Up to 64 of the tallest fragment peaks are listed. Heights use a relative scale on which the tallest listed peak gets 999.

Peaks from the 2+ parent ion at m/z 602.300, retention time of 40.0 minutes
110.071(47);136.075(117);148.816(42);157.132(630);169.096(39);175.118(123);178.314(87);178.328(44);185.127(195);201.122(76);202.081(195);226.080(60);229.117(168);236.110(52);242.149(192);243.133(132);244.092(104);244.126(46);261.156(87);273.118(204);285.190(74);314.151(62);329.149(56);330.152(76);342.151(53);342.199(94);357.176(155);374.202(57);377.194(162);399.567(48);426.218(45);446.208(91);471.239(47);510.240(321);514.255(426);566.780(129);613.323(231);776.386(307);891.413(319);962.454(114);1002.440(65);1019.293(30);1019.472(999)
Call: ALGADYVHAMR
Posterior probability: 0.99
PTMs: none; Explained intensity: 72%; Backbone bonds with an ion: 9 of 10; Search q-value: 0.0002; Observed mass: 1202.585 Da
Ions assigned:
* 110.071 = imm H
* 136.075 = imm Y
* 157.132 = a2
* 175.118 = y1
* 185.127 = b2
* 242.149 = b3
* 244.092 = GAD internal
* 357.176 = LGAD internal
* 377.194 = y3
* 446.208 = y7^2
* 510.240 = y9^2
* 514.255 = y4
* 566.780 = y10^2
* 613.323 = y5
* 776.386 = y6
* 891.413 = y7
* 962.454 = y8
* 1002.440 = y9-17
* 1019.472 = y9

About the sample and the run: Organisms in this study: Yarrowia lipolytica and Rhodotorula toruloides. Sample conditions: strain: IFO0880; material: cells; method: label-free data-dependent acquisition, Orbitrap Fusion Lumos. The digest was prepared with trypsin. How were the ions fragmented? By HCD.